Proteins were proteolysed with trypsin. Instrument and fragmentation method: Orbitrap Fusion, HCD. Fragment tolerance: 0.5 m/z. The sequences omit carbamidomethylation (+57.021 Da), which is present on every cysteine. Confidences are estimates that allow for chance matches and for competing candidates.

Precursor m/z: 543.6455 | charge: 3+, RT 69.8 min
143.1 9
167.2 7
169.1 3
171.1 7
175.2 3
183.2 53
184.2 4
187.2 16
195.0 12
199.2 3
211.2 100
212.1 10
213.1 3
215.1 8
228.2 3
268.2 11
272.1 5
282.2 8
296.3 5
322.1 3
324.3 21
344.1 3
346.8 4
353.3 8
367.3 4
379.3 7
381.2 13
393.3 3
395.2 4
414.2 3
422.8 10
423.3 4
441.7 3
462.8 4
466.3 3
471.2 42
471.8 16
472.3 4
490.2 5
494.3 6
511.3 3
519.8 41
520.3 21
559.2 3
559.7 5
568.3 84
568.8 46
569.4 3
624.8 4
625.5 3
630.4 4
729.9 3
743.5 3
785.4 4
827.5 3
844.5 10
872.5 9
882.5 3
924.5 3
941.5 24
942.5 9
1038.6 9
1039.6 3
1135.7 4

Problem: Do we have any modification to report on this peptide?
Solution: No reportable modification.

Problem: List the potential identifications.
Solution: VAPLIPPPPTSMRPR
Probability correct: 0.99
Close rivals: none close

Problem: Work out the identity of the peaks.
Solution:
  143.1 a2
  171.1 b2
  175.2 y1
  268.2 b3
  272.1 y2
  282.2 y7^3+
  353.3 a4
  381.2 b4
  393.3 b8^2+
  422.8 y7^2+
  471.2 y8^2+
  494.3 b5
  519.8 y9^2+
  568.3 y10^2+
  624.8 y11^2+
  729.9 y13^2+
  785.4 b8
  827.5 y7-17
  844.5 y7
  882.5 b9
  924.5 y8-17
  941.5 y8
  942.5 y8 isotope
  1038.6 y9
  1039.6 y9 isotope
  1135.7 y10

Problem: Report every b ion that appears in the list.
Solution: b2, b3, b4, b5, b8 and b9.